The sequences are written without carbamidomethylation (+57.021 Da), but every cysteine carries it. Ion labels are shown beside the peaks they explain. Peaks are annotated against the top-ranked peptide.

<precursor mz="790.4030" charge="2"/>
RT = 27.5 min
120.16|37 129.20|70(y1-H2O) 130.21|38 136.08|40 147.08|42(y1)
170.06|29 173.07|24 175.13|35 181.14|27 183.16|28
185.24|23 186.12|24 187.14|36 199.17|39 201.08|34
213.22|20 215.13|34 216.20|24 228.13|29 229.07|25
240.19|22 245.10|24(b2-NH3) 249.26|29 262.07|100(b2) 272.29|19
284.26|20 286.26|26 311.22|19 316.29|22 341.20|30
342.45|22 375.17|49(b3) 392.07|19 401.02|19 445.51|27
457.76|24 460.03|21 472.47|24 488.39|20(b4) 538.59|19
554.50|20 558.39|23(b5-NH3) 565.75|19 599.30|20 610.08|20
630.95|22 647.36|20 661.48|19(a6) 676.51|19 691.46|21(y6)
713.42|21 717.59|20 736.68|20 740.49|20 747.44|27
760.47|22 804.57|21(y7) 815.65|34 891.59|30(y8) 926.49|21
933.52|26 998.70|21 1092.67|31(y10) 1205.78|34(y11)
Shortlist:
1) NM[Oxidation]IISNSISINTEK - 99%
Chemical formula: C65H114N18O25S; Calculated mass: 1578.7923 Da; Precursor error: -0.6 ppm; Intensity explained: 28%; Backbone bonds with an ion: 7 of 13; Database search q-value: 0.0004; Observed mass: 1578.791 Da

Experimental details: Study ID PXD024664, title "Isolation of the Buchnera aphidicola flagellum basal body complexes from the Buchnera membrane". Organism: Buchnera aphidicola str. APS (Acyrthosiphon pisum). The sample: strain: APS (symbiont of Acyrthosiphon pisum); material: Buchnera cells isolated from pea aphids; host: Acyrthosiphon pisum line LSR1, 4th instar. Protein cleavage by trypsin. The instrument used was Orbitrap Fusion. The fragment scans are low resolution (about ±0.5 m/z).